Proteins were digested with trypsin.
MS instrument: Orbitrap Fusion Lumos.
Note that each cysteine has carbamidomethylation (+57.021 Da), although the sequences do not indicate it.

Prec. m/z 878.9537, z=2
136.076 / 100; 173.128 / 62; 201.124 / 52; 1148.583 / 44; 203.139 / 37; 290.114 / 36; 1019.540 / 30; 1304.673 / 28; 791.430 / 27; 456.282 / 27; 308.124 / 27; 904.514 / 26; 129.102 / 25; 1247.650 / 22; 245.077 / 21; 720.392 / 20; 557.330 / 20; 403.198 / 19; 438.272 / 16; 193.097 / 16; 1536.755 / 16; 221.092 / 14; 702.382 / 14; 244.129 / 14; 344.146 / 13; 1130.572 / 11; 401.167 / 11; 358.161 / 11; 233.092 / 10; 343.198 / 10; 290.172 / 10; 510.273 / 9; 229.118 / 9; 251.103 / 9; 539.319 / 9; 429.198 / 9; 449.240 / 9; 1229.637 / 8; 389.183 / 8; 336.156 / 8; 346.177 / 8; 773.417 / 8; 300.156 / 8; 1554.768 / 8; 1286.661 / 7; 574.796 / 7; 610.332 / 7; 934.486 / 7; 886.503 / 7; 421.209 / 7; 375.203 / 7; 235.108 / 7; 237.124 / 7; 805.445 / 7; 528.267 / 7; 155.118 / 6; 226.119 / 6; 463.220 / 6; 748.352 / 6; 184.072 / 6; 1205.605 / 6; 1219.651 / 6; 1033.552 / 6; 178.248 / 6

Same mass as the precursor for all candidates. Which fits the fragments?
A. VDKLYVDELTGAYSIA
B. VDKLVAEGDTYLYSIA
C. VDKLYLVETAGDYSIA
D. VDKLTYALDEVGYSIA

D, peptide VDKLTYALDEVGYSIA.

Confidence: confident, 99%
Matched peaks:
mz,ion
203.139,y2
290.172,y3
343.198,b3
456.282,b4
557.330,b5
720.392,b6
791.430,b7
904.514,b8
1019.540,b9
510.273,b9^2+
1148.583,b10
574.796,b10^2+
1247.650,b11
1304.673,b12
1554.768,b14
438.272,b4-H2O
539.319,b5-H2O
702.382,b6-H2O
773.417,b7-H2O
886.503,b8-H2O
1130.572,b10-H2O
1229.637,b11-H2O
1286.661,b12-H2O
1536.755,b14-H2O
1219.651,a11
173.128,int. SI-CO
193.097,int. GY-CO
201.124,int. SI
221.092,int. GY
229.118,int. LD
233.092,int. YS-H2O
235.108,int. YA
244.129,int. DK
245.077,int. DE
251.103,int. YS
290.114,int. GYS-H2O
300.156,int. ALD
308.124,int. GYS
336.156,int. TYA
344.146,int. DEV
358.161,int. LDE
401.167,int. DEVG
421.209,int. GYSI
429.198,int. ALDE
449.240,int. LTYA
463.220,int. YALD
136.076,imm Y